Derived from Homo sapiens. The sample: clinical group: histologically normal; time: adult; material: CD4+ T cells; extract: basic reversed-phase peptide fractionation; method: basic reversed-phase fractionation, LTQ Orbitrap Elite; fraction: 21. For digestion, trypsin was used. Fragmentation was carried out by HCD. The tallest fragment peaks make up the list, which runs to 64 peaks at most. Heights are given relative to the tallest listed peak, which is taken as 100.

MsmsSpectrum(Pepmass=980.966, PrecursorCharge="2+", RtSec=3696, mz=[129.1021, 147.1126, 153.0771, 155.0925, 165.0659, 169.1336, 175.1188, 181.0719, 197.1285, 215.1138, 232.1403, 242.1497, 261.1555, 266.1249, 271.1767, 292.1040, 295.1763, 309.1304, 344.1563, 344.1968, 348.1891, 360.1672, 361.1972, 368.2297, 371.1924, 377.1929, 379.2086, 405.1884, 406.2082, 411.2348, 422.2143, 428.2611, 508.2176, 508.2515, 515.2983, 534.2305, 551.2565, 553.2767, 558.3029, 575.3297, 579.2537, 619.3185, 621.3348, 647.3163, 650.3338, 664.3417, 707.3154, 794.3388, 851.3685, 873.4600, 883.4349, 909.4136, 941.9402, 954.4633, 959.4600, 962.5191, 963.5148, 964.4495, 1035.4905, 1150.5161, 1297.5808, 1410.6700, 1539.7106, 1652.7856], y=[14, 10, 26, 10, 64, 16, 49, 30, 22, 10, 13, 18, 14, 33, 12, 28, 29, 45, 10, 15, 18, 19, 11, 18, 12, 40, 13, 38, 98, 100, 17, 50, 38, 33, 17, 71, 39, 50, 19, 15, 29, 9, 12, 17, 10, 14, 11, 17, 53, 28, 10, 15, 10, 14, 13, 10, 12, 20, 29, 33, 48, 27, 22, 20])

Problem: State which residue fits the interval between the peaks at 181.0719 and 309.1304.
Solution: A difference of 128.0585 is observed; it matches glutamine (Q), residue mass 128.0586.

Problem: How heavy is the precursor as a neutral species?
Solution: Applying (m/z − 1.00728) × 2 yields 1959.917 Da.

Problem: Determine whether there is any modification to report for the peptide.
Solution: Yes, the following: carbamylation on the N-terminus and carbamidomethylation on C14.

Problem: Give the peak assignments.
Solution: b4-NH3 at 534.2305; y8 at 851.3685; y12 at 1297.5808; b2 at 309.1304; b4 at 551.2565; y4 at 508.2176; b3-NH3 at 405.1884; y11 at 1150.5161; b1 at 181.0719; y10 at 1035.4905; y5 at 579.2537; b2-NH3 at 292.1040; y13 at 1410.6700; a1 at 153.0771; y14 at 1539.7106; y9 at 964.4495; y15 at 1652.7856; int. QL at 242.1497; y3 at 348.1891; b3 at 422.2143; b5-NH3 at 647.3163; y7 at 794.3388; b7-NH3 at 909.4136; y1-H2O at 129.1021; b5 at 664.3417; y2 at 261.1555; int. QLE at 371.1924; y6 at 707.3154; int. GSQA at 344.1563; y1 at 147.1126

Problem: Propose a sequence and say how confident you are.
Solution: [+43.0058]-HQLEIFDALGSQAC[+57.0215]SNK [confident, 99%]